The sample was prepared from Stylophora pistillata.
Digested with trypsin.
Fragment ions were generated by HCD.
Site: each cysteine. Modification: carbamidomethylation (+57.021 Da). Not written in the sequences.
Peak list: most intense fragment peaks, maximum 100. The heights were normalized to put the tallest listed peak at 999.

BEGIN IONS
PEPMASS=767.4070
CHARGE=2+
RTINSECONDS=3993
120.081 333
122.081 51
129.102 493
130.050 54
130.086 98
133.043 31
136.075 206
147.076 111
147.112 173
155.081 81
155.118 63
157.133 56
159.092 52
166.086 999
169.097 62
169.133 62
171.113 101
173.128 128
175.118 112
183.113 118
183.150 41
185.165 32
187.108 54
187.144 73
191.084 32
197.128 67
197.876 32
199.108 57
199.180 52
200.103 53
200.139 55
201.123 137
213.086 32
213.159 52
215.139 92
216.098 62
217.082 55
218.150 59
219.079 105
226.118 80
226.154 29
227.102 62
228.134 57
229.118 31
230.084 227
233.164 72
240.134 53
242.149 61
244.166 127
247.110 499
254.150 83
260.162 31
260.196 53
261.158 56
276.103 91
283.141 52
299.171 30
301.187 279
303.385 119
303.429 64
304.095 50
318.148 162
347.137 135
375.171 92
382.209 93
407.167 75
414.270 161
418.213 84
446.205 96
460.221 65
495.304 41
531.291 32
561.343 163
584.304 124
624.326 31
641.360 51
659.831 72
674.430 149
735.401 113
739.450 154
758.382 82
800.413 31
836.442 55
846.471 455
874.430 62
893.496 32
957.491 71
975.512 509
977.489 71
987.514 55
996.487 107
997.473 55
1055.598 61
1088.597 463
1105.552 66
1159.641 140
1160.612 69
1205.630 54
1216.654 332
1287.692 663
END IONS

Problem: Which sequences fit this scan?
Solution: VM[Oxidation]AGALEGDIFIGPK
Probability: 99%

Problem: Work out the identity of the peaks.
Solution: 120.08 (Imm-F); 129.10 (y1-18); 130.09 (y1-17); 147.11 (y1); 155.08 (int(GP)); 171.11 (int(IG)); 183.11 (b2-64); 191.08 (int(M[Oxidation]A-28)); 200.10 (int(AGA)); 201.12 (int(DI-28)); 219.08 (int(M[Oxidation]A)); 226.15 (y2-18); 229.12 (int(DI)); 233.16 (int(IF-28)); 242.15 (int(GAL)); 244.17 (y2); 247.11 (b2); 254.15 (b3-64); 261.16 (int(IF)); 276.10 (int(M[Oxidation]AG)); 301.19 (y3); 318.15 (b3); 347.14 (int(M[Oxidation]AGA)); 375.17 (b4); 382.21 (b5-64); 414.27 (y4); 418.21 (a5); 446.21 (b5); 561.34 (y5); 735.40 (precursor-64^2+); 846.47 (y8); 975.51 (y9); 1088.60 (y10); 1159.64 (y11); 1216.65 (y12); 1287.69 (y13)

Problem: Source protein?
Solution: Alpha-centractin (Actr1a, A0A2B4SVY6), residues 47 to 61.